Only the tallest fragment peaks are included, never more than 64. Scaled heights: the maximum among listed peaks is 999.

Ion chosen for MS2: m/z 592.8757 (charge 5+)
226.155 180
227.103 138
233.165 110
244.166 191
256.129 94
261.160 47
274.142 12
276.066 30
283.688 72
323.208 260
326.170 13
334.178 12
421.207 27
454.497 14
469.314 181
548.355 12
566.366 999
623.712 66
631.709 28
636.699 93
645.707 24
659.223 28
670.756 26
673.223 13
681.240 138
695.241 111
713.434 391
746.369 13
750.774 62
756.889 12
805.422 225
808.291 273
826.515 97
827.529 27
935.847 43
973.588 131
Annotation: 244.166 y2, 469.314 y4, 566.366 y5, 283.688 y5++, 713.434 y6, 826.515 y7, 973.588 y8, 756.889 y13++, 805.422 y14++, 276.066 b2, 808.291 b13++, 226.155 y2-H2O, 935.847 b16-H2O++, 233.165 internal-FI-CO, 256.129 internal-VSS-H2O, 261.160 internal-FI, 274.142 internal-VSS, 323.208 internal-PPK, 334.178 internal-SVF, 421.207 internal-SSVF
Sequence: DC[Carbamidomethyl]GC[Carbamidomethyl]KPC[Carbamidomethyl]IC[Carbamidomethyl]TVPEVSSVFIFPPKPK with a calcium ion in place of two protons (+37.947 Da) (unlocalised) (possible, 40%)

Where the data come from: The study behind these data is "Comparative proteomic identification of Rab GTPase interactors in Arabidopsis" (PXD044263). Material from Arabidopsis thaliana was analysed. The sample: strain: Col-0; material: roots; treatment: naphthyl acetic acid; dose: 5 µM; time: 3 days after treatment (17 days growth); medium: 0.3x Murashige and Skoog, 1% sucrose, liquid; extract: anti-GFP co-immunoprecipitation of crosslinked microsomes. Proteins were subjected to digestion with trypsin. The mass spectrometer used for acquisition was Q Exactive.